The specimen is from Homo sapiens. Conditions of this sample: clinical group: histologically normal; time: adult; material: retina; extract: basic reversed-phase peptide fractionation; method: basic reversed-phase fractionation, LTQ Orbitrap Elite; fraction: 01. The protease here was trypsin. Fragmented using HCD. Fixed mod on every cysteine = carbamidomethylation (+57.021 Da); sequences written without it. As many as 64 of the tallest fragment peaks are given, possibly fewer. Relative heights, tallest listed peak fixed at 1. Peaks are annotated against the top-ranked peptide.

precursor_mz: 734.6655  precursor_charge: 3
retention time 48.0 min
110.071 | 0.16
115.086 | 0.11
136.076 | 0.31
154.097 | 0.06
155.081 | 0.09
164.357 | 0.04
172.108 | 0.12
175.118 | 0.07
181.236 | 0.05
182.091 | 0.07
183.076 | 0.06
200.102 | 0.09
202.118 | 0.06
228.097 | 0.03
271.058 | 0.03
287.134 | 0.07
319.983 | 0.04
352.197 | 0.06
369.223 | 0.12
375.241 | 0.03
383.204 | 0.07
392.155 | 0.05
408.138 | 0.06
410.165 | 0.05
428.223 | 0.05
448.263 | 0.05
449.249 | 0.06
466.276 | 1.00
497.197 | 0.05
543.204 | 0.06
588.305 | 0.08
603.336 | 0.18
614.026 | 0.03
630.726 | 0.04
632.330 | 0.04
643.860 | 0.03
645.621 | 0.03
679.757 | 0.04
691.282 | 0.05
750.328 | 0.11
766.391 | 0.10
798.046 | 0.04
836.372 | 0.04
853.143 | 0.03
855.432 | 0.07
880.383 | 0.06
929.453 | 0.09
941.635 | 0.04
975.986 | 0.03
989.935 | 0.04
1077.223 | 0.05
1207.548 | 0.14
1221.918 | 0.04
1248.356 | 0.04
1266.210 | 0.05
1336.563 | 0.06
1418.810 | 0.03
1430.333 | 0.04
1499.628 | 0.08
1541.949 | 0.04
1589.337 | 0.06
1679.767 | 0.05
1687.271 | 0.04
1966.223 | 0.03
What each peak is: imm(H) (110.07) | imm(Y) (136.08) | a2 (172.11) | y1 (175.12) | b2-H2O (182.09) | b2-NH3 (183.08) | b2 (200.10) | b3 (287.13) | y3-NH3 (352.20) | y3 (369.22) | YED internal (408.14) | y4-H2O (448.26) | y4-NH3 (449.25) | y4 (466.28) | y5 (603.34) | y11++ (750.33) | y6 (766.39) | y13++ (836.37) | y7 (929.45) | y9 (1207.55)
First choice: QASR(cit)STAYEDYYYHPPPR (prob. 65%) / Q(deam)ASRSTAYEDYYYHPPPR (prob. 20%) / QASRSTAYEDYYYHPPPR isolated at M+1 (prob. 15%)